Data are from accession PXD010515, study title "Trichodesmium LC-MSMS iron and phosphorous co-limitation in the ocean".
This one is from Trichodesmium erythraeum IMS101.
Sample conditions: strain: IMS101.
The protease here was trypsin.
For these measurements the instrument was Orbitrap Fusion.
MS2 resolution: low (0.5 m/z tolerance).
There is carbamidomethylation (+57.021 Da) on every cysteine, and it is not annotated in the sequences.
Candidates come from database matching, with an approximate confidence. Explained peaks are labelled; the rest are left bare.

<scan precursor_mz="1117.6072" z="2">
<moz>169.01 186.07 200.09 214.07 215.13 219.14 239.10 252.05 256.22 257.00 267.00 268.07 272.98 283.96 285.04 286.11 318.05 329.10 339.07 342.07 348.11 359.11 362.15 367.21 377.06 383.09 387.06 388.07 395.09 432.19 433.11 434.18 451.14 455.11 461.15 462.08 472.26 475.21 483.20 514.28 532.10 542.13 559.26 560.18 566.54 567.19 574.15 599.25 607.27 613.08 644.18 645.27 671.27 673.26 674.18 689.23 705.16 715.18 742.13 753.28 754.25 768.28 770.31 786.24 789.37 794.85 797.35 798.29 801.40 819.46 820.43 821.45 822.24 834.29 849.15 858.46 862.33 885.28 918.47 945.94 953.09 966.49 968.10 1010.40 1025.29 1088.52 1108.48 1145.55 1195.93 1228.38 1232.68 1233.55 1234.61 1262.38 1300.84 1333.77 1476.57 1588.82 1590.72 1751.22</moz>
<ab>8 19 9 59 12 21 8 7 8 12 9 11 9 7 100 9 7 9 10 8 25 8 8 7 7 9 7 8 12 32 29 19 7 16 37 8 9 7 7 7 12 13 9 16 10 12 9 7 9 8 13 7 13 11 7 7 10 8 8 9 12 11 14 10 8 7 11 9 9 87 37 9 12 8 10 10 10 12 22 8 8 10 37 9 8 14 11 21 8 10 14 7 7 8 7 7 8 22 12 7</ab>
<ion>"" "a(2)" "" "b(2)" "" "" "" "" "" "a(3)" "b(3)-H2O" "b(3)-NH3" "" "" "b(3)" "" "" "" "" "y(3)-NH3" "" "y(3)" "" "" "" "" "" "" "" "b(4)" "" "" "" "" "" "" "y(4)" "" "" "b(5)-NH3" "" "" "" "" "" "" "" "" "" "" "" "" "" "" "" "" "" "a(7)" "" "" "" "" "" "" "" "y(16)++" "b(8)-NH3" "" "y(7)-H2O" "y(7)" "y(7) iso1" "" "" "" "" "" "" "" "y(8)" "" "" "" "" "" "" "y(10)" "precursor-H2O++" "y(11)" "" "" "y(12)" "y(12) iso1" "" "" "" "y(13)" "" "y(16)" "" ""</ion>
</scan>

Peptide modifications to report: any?
No, none to report.

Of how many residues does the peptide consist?
The peptide has 22 residues.

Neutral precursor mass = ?
Mass (neutral) 2233.200 Da, computed as (m/z − 1.00728) × 2.

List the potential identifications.
NVAFVDPASTSGGLVPSYLVLK
Match probability: 99%

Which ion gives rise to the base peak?
m/z 285.04, ion b(3), the first 3 residues (NVA), charge 1+.

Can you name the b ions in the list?
b2, b3 and b4.

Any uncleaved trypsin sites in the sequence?
None present.